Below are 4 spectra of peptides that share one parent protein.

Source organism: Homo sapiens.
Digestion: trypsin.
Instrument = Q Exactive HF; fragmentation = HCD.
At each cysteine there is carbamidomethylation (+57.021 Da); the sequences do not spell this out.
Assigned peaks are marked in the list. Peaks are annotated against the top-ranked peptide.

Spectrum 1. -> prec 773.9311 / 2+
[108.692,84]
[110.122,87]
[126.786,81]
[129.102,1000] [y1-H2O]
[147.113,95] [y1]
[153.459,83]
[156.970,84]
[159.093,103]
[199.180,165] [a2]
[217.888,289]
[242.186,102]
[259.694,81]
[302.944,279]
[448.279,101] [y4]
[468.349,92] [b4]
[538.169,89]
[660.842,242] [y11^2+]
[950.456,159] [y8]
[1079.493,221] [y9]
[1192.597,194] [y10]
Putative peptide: LLKLEMENQSLTK
Certainty: very strong

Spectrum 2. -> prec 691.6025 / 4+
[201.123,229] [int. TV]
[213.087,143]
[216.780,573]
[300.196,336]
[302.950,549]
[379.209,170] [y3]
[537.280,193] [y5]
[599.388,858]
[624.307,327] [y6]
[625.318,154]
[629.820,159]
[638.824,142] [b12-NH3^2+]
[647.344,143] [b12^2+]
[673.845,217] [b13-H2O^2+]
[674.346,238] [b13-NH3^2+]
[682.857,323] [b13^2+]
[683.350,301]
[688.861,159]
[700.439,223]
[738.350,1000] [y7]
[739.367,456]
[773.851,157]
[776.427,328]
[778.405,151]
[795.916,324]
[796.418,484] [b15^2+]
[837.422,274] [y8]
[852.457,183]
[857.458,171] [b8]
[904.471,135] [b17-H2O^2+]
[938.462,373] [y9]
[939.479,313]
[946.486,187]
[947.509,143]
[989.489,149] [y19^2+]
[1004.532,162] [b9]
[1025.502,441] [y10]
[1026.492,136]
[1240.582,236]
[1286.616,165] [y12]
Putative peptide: RKELGAMAFSTTAINFSTVNSSAGFR
Certainty: very strong

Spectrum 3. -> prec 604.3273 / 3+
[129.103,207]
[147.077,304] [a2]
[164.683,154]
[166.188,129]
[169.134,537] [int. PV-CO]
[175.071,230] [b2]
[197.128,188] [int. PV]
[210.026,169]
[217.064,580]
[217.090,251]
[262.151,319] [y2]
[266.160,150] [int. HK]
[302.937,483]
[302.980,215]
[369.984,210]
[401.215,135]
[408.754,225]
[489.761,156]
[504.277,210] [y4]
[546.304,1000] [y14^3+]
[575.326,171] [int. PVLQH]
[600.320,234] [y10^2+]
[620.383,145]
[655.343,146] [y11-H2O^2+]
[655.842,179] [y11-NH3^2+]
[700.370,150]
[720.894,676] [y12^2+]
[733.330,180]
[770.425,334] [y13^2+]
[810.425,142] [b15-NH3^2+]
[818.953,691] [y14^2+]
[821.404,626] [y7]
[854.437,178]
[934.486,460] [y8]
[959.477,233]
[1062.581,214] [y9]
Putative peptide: SSPVLQHKISETLESR
Certainty: very strong

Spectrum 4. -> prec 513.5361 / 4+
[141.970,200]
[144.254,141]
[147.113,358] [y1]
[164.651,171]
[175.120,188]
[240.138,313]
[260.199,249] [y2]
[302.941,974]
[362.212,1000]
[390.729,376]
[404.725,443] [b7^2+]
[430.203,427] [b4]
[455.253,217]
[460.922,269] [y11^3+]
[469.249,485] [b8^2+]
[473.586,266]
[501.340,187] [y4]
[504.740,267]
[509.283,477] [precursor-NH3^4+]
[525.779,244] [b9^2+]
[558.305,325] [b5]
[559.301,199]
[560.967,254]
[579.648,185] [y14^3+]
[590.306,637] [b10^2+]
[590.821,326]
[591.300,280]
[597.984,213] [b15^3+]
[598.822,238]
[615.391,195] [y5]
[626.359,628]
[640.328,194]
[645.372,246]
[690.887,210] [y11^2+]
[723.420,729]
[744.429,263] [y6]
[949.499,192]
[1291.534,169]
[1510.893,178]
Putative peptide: ARSDKLHELEKENLQLK
Certainty: very strong

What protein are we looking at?
Girdin (CCDC88A, Q3V6T2).